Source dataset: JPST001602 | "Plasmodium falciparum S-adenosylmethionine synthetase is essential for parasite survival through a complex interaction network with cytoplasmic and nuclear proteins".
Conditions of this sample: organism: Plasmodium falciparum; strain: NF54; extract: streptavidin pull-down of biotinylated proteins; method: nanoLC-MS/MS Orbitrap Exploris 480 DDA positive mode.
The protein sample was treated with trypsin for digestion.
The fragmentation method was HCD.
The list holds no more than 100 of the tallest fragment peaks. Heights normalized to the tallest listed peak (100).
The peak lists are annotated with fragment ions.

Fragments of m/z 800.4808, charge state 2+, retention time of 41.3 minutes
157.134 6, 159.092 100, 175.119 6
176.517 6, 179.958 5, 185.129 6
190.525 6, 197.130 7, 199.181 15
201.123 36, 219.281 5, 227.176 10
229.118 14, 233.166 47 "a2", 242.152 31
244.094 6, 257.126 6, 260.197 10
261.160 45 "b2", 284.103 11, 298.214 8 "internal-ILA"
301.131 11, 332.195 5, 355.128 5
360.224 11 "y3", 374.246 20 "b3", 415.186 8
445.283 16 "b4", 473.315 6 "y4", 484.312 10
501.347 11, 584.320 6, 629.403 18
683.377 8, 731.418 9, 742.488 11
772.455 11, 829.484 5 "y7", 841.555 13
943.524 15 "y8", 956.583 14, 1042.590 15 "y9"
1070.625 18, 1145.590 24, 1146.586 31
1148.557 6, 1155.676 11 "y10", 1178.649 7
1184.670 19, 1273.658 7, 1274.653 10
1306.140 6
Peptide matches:
1. FILAIVNNELIVNK (very high)
Mods: none
Formula: C75H126N18O20
Precursor mass error: +4.7 ppm
Cleavages seen: 8 of 13